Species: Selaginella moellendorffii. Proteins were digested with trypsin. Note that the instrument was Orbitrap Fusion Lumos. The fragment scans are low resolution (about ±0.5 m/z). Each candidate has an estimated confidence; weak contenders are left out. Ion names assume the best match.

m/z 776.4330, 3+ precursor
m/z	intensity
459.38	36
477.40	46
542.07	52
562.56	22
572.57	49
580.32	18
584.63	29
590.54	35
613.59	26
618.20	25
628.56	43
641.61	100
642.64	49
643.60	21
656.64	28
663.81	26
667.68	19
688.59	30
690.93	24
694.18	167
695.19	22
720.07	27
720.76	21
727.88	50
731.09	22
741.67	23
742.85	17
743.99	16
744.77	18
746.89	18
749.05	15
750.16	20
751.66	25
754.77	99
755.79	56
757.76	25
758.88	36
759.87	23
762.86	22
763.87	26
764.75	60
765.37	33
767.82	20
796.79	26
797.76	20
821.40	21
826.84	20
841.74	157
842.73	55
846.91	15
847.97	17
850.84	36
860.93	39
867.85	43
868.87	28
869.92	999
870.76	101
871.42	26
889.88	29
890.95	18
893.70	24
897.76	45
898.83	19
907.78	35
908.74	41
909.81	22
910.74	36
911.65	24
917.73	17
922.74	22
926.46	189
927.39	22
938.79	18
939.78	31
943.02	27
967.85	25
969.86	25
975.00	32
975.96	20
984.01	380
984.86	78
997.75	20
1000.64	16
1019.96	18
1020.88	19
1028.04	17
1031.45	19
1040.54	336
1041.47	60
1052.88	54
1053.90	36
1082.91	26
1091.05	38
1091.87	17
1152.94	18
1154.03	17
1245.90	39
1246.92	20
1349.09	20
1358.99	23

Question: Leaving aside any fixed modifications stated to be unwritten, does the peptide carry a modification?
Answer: None.

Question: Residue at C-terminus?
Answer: That is lysine (K).

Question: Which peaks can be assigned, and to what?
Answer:
841.74  y8
969.86  y9 +K
869.92  y16++
926.46  y17++ +I
984.01  y18++ +D
1040.54  y19++ +I
694.18  y19+++
477.40  b4
1245.90  b11
1358.99  b12 +I
842.73  y8 M+1
1246.92  b11 M+1

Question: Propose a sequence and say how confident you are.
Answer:
1. FTIDIPSDIKDIKPGQDVVVK	99%

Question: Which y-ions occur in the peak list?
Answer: y8, y9, y16, y17, y18 and y19.

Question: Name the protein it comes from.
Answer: Aconitate hydratase (SELMODRAFT_132907, D8T624), residues 848 to 868.